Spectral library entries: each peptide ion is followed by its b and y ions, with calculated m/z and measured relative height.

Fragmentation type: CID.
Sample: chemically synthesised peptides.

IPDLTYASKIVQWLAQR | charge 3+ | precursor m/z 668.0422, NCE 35
- 303.178: 5 "y2"
- 326.171: 17 "b3"
- 374.215: 19 "y3"
- 439.255: 7 "b4"
- 487.299: 21 "y4"
- 495.269: 5 "b9^2"
- 540.303: 5 "b5"
- 551.811: 5 "b10^2"
- 571.346: 5 "y9^2"
- 601.345: 7 "b11^2"
- 614.862: 10 "y10^2"
- 650.380: 33 "y11^2"
- 673.378: 24 "y5"
- 703.366: 5 "b6"
- 731.912: 69 "y12^2"
- 758.414: 7 "b13^2"
- 774.403: 7 "b7"
- 782.436: 86 "y13^2"
- 801.437: 31 "y6"
- 814.956: 5 "b14^2"
- 838.978: 43 "y14^2"
- 896.491: 100 "y15^2"
- 900.505: 17 "y7"
- 945.018: 98 "y16^2"
- 989.530: 7 "b9"
- 1013.589: 7 "y8"
- 1201.683: 2 "b11"

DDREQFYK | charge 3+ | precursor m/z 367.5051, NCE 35
- 147.113: 10 "y1"
- 194.085: 3 "b3^2"
- 229.126: 11 "y3^2"
- 231.061: 26 "b2"
- 258.606: 13 "b4^2"
- 293.155: 8 "y4^2"
- 310.176: 38 "y2"
- 322.635: 52 "b5^2"
- 357.676: 7 "y5^2"
- 387.162: 11 "b3"
- 396.170: 8 "b6^2"
- 435.727: 77 "y6^2"
- 457.245: 100 "y3"
- 477.701: 3 "b7^2"
- 493.241: 23 "y7^2"
- 516.205: 15 "b4"
- 585.303: 8 "y4"
- 644.263: 8 "b5"

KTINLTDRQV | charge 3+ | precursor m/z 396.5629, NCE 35
- 118.086: 3 "y1"
- 259.140: 5 "y4^2"
- 285.684: 10 "b5^2"
- 309.664: 28 "y5^2"
- 336.208: 72 "b6^2"
- 343.234: 5 "b3"
- 366.206: 5 "y6^2"
- 402.246: 5 "y3"
- 457.277: 26 "b4"
- 471.772: 5 "b8^2"
- 479.769: 5 "y8^2"
- 517.273: 100 "y4"
- 530.293: 3 "y9^2"
- 535.801: 26 "b9^2"
- 570.361: 36 "b5"
- 618.321: 28 "y5"

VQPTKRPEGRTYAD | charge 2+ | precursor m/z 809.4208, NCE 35
- 532.760: 1 "y9^2"
- 554.330: 5 "b5"
- 575.328: 11 "b10^2"
- 596.807: 3 "y10^2"
- 625.294: 1 "y5"
- 625.852: 3 "b11^2"
- 647.331: 3 "y11^2"
- 682.315: 70 "y6"
- 695.857: 58 "y12^2"
- 707.383: 18 "b12^2"
- 710.431: 22 "b6"
- 742.902: 100 "b13^2"
- 759.887: 7 "y13^2"
- 908.411: 52 "y8"
- 936.526: 63 "b8"
- 993.548: 3 "b9"
- 1064.512: 3 "y9"
- 1149.649: 1 "b10"
- 1390.707: 5 "y12"

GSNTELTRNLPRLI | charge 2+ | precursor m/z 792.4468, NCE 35
- 360.151: 3 "b4"
- 401.287: 3 "y3"
- 491.811: 10 "y8^2"
- 498.340: 62 "y4"
- 548.353: 34 "y9^2"
- 602.278: 3 "b6"
- 611.424: 28 "y5"
- 612.875: 14 "y10^2"
- 663.399: 14 "y11^2"
- 670.357: 100 "b12^2"
- 703.326: 10 "b7"
- 720.420: 14 "y12^2"
- 725.467: 34 "y6"
- 726.900: 48 "b13^2"
- 763.936: 17 "y13^2"
- 859.427: 17 "b8"
- 973.470: 24 "b9"
- 1086.554: 72 "b10"

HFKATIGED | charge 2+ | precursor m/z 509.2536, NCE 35
- 263.087: 5 "y2"
- 285.135: 42 "b2"
- 320.109: 13 "y3"
- 349.703: 7 "b6^2"
- 378.214: 3 "b7^2"
- 413.230: 6 "b3"
- 433.193: 57 "y4"
- 440.724: 2 "y8^2"
- 442.735: 100 "b8^2"
- 484.267: 7 "b4"
- 534.241: 5 "y5"
- 585.314: 12 "b5"
- 605.278: 4 "y6"
- 698.398: 49 "b6"
- 733.373: 65 "y7"
- 755.420: 23 "b7"
- 880.441: 66 "y8"
- 884.462: 4 "b8"

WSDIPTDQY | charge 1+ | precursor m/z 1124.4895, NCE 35
- 389.146: 2 "b3"
- 425.167: 2 "y3"
- 502.230: 3 "b4"
- 623.267: 100 "y5"
- 700.330: 1 "b6"
- 736.351: 5 "y6"
- 815.357: 8 "b7"
- 943.416: 11 "b8"

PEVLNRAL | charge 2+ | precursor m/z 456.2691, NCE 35
- 203.139: 1 "y2"
- 227.103: 61 "b2"
- 326.171: 36 "b3"
- 343.221: 3 "y6^2"
- 355.203: 16 "b6^2"
- 359.240: 6 "y3"
- 390.722: 47 "b7^2"
- 407.743: 1 "y7^2"
- 439.255: 14 "b4"
- 473.283: 33 "y4"
- 553.298: 4 "b5"
- 586.367: 59 "y5"
- 685.436: 100 "y6"
- 709.399: 2 "b6"
- 780.436: 4 "b7"
- 814.478: 15 "y7"

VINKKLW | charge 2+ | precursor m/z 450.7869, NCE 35
- 205.097: 73 "y1"
- 213.160: 24 "b2"
- 228.152: 2 "b4^2"
- 292.200: 3 "b5^2"
- 318.181: 20 "y2"
- 327.203: 11 "b3"
- 344.711: 41 "y5^2"
- 348.742: 27 "b6^2"
- 401.253: 61 "y6^2"
- 446.276: 2 "y3"
- 455.298: 2 "b4"
- 574.371: 22 "y4"
- 583.393: 14 "b5"
- 688.414: 100 "y5"
- 696.477: 50 "b6"
- 801.498: 5 "y6"

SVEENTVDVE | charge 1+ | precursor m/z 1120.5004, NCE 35
- 559.236: 5 "b5"
- 660.284: 6 "b6"
- 759.352: 16 "b7"
- 805.357: 3 "y7"
- 874.379: 27 "b8"
- 934.400: 6 "y8"
- 973.447: 100 "b9"

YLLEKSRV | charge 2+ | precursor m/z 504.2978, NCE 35
- 245.161: 3 "y4^2"
- 274.187: 3 "y2"
- 277.155: 47 "b2"
- 309.682: 2 "y5^2"
- 361.219: 27 "y3"
- 366.224: 94 "y6^2"
- 390.239: 11 "b3"
- 422.766: 38 "y7^2"
- 445.758: 30 "b7^2"
- 489.314: 52 "y4"
- 519.281: 8 "b4"
- 618.357: 62 "y5"
- 647.376: 1 "b5"
- 731.441: 100 "y6"
- 734.408: 2 "b6"
- 844.525: 2 "y7"

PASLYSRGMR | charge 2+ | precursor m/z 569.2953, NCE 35
- 169.097: 10 "b2"
- 175.119: 27 "y1"
- 256.129: 34 "b3"
- 303.661: 4 "y5^2"
- 306.159: 5 "y2"
- 363.181: 42 "y3"
- 369.213: 21 "b4"
- 385.192: 9 "y6^2"
- 388.208: 2 "b7^2"
- 416.719: 2 "b8^2"
- 441.734: 20 "y7^2"
- 482.239: 12 "b9^2"
- 485.250: 59 "y8^2"
- 519.282: 9 "y4"
- 520.769: 46 "y9^2"
- 532.277: 16 "b5"
- 606.314: 15 "y5"
- 619.309: 3 "b6"
- 769.377: 23 "y6"
- 775.410: 30 "b7"
- 832.431: 8 "b8"
- 882.461: 7 "y7"
- 963.472: 100 "b9"
- 969.493: 10 "y8"
- 1040.531: 4 "y9"

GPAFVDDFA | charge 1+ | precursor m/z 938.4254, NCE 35
- 373.187: 3 "b4"
- 472.255: 16 "b5"
- 566.246: 6 "y5"
- 587.282: 17 "b6"
- 702.309: 28 "b7"
- 713.314: 9 "y6"
- 849.378: 100 "b8"
- 881.404: 3 "y8"

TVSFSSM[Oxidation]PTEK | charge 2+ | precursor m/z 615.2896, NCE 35
- 201.123: 14 "b2"
- 276.155: 3 "y2"
- 288.155: 5 "b3"
- 435.224: 3 "b4"
- 471.715: 6 "y8^2"
- 474.256: 32 "y4"
- 515.232: 40 "y9^2"
- 522.256: 4 "b5"
- 564.766: 2 "y10^2"
- 621.291: 6 "y5"
- 708.323: 19 "y6"
- 756.323: 11 "b7"
- 795.355: 37 "y7"
- 942.424: 18 "y8"
- 954.424: 2 "b9"
- 1029.456: 100 "y9"
- 1083.466: 4 "b10"